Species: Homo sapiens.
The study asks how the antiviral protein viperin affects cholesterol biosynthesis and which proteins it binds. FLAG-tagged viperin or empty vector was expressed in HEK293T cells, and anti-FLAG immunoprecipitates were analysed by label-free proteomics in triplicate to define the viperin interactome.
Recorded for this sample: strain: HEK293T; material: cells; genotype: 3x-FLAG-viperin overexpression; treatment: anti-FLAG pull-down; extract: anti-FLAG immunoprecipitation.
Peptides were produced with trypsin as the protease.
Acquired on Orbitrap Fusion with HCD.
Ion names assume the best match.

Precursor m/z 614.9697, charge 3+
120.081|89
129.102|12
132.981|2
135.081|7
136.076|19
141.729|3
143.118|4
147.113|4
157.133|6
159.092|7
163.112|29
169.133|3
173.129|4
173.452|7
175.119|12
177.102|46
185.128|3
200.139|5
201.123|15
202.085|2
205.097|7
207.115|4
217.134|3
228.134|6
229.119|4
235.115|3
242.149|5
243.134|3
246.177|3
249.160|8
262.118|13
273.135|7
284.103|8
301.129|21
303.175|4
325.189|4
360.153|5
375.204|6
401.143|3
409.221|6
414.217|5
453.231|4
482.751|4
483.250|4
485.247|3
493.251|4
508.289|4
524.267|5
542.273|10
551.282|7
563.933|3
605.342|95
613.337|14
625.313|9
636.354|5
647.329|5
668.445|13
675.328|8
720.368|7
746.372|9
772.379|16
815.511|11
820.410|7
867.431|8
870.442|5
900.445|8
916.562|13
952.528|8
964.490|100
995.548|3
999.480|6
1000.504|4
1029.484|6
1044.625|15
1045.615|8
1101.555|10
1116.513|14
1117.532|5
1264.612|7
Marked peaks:
* 120.081 = imm F
* 136.076 = imm Y
* 175.119 = y1
* 177.102 = a2
* 200.139 = internal NI-28
* 205.097 = b2
* 228.134 = internal NI
* 262.118 = internal FN
* 273.135 = internal YH-28
* 301.129 = internal YH
* 303.175 = y5^2
* 360.153 = internal PFD
* 375.204 = internal FNI
* 409.221 = y3
* 414.217 = internal IYH
* 482.751 = y8^2
* 483.250 = y8^2 13C
* 508.289 = y4
* 542.273 = y9-18^2
* 551.282 = y9^2
* 605.342 = y5
* 720.368 = y6
* 746.372 = y12^2
* 867.431 = y7
* 964.490 = y8
* 1101.555 = y9
* 1264.612 = y10
Ranking:
1) GFFNIYHPFDPVAYR 0.99
Elemental formula: C91H119N21O21
Theoretical neutral mass: 1841.8889 Da
Precursor mass error: -0.9 ppm
Share of listed intensity explained: 59%
Bonds covered: 11 of 14
Stretches of unproven order: G1-F2, N4-I5, A13-Y14